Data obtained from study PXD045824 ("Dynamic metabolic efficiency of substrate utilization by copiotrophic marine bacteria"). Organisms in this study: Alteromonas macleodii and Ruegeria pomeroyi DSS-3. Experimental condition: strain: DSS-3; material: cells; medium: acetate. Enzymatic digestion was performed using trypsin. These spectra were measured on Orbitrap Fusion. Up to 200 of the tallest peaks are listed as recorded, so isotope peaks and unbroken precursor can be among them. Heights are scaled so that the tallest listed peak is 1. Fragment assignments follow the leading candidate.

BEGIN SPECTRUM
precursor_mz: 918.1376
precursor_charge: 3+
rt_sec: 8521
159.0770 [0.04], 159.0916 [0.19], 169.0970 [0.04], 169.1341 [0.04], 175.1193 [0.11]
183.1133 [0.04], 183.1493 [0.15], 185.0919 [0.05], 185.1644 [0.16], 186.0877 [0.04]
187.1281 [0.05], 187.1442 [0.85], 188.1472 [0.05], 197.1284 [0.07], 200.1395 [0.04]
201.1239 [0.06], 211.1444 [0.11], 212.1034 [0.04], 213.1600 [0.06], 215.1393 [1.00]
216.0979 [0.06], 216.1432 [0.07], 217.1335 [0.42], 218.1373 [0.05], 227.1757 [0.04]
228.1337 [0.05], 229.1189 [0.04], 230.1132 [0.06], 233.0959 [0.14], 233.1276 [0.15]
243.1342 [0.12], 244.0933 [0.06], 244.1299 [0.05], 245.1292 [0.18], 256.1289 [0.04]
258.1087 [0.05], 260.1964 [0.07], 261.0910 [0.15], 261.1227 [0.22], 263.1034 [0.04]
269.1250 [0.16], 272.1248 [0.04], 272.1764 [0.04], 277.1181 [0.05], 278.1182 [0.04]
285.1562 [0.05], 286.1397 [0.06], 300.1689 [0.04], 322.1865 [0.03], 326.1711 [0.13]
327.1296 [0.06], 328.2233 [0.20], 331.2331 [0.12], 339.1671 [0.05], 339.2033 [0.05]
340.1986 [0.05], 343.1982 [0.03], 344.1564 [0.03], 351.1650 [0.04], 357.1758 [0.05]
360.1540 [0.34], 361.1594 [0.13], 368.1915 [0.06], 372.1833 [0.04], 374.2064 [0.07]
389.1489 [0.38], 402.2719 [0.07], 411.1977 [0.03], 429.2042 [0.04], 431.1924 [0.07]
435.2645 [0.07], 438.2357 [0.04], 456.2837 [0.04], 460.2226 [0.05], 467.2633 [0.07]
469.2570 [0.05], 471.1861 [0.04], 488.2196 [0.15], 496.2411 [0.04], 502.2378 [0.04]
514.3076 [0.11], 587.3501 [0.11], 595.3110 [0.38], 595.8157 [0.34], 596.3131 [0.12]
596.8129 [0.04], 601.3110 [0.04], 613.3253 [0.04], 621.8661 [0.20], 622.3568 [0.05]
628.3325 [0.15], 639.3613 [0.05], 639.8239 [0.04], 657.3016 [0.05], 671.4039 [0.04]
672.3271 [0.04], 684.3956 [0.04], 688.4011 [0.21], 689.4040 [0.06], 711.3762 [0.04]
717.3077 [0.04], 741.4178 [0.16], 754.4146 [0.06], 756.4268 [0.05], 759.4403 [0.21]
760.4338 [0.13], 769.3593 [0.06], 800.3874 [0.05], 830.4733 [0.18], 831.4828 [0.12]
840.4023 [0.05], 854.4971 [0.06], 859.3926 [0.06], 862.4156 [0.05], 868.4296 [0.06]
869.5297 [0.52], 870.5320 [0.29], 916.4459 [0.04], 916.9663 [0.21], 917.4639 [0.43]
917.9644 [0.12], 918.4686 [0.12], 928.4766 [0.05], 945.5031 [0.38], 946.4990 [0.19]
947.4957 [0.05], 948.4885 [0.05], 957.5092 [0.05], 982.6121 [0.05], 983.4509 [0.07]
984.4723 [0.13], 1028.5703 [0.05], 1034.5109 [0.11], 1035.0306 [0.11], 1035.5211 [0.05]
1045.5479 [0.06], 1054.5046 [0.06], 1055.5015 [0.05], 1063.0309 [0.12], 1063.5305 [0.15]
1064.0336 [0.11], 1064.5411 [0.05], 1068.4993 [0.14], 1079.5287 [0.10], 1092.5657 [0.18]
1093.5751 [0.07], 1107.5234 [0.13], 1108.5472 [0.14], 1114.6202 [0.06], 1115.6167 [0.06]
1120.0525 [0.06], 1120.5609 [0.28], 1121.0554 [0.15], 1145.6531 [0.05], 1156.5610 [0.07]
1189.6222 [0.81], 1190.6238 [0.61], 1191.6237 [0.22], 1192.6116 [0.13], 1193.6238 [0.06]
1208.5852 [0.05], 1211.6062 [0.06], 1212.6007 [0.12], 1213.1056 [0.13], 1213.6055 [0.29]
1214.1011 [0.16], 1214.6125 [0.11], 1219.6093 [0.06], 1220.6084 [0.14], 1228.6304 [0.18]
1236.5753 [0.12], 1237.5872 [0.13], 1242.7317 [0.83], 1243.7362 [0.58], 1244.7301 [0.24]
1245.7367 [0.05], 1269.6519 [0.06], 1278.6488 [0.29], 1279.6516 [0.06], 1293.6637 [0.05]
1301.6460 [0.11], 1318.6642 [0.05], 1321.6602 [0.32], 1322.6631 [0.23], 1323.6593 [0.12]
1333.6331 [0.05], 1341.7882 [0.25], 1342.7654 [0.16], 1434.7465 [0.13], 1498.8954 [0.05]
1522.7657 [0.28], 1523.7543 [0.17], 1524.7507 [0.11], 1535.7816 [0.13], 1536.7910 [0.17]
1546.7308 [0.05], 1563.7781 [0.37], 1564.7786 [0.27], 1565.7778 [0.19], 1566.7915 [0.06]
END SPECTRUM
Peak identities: -
Top candidate: no confident match
Precursor neutral mass: 2751.391 Da